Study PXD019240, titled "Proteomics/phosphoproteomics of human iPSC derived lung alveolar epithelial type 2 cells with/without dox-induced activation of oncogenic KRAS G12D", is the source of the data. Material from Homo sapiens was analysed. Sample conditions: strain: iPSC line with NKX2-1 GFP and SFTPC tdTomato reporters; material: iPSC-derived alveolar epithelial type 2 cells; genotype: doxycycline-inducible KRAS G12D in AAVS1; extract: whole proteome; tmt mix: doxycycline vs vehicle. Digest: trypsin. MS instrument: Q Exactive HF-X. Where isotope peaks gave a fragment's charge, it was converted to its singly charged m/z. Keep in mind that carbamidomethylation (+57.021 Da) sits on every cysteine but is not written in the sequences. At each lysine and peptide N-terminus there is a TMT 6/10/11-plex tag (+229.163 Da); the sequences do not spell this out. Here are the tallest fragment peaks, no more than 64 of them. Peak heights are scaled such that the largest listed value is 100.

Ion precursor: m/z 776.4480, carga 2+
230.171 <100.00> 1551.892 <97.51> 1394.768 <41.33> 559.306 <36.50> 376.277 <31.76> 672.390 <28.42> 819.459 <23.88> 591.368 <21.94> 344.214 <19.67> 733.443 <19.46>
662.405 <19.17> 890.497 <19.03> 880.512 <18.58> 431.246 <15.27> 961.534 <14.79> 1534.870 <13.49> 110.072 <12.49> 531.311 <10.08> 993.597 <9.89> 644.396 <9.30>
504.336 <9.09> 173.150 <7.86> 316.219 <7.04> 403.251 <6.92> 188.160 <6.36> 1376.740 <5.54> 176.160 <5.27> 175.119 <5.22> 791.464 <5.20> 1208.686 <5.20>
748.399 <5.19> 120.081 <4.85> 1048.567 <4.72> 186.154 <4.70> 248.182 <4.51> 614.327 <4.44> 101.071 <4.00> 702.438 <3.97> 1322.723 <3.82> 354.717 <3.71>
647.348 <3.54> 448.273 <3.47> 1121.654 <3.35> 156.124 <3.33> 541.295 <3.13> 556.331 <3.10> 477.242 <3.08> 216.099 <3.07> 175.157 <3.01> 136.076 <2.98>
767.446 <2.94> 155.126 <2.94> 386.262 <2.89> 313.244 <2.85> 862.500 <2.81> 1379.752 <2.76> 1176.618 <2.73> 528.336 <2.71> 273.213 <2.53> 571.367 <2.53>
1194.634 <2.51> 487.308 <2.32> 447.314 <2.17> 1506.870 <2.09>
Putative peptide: NSQLFAASQK, 99%
Mods: only the fixed ones
Molecular formula: C63[13C]8H116N16[15N]2O20
Monoisotopic mass: 1550.8822 Da
Cleavages seen: 9 of 9
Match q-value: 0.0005
From protein: Chromodomain Y-like protein (CDYL, Q9Y232)
Protein's organism: Homo sapiens
Measured neutral mass: 1550.881 Da
Fragment assignments: Imm-Q (101.07), Imm-F (120.08), internal SQ (216.10), cleaved tag (230.17), a1 (316.22), b1 (344.21), y1 (376.28), a2 (403.25), b2 (431.25), y2-17 (487.31), y2 (504.34), a3 (531.31), b3-18 (541.30), b3 (559.31), y3 (591.37), y4-18 (644.40), y4 (662.41), b4 (672.39), y5 (733.44), precursor-18^2 (767.45), a5 (791.46), b5 (819.46), y6-18 (862.50), y6 (880.51), b6 (890.50), b7 (961.53), y7 (993.60), b8 (1048.57), y8 (1121.65), b9 (1176.62), y9 (1208.69), precursor (1551.89)